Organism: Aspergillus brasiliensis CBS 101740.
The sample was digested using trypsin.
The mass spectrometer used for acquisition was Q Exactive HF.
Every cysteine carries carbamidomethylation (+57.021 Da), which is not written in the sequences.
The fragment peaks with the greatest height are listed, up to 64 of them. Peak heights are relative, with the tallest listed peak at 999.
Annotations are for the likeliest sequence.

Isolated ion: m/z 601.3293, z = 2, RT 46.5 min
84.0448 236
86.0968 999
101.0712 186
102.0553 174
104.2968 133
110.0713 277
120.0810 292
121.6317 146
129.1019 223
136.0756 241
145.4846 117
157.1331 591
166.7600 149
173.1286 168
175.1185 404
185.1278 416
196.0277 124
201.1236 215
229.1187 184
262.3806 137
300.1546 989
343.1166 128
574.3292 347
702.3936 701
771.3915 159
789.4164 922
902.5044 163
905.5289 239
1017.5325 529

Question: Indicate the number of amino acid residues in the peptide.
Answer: The peptide has 12 residues.

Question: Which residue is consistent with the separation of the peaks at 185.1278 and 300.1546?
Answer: A residue mass of 115.0269, that of aspartate (D), matches the observed gap of 115.0268.

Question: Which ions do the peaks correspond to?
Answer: immonium L/I 86.0968, b3+ 300.1546, y8+ 789.4164, y7+ 702.3936, a2+ 157.1331, y10+ 1017.5325, b2+ 185.1278, y1+ 175.1185, y5+ 574.3292, immonium Q-NH3 84.0448, internal LS 201.1236, immonium Q 101.0712, internal LD 229.1187, internal LS-CO 173.1286, y9+ 902.5044

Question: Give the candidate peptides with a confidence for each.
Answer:
* ALDLSGATLQGR - very strong

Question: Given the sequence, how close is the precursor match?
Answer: m/z calculated: 601.3304. Resulting error: -1.8 ppm.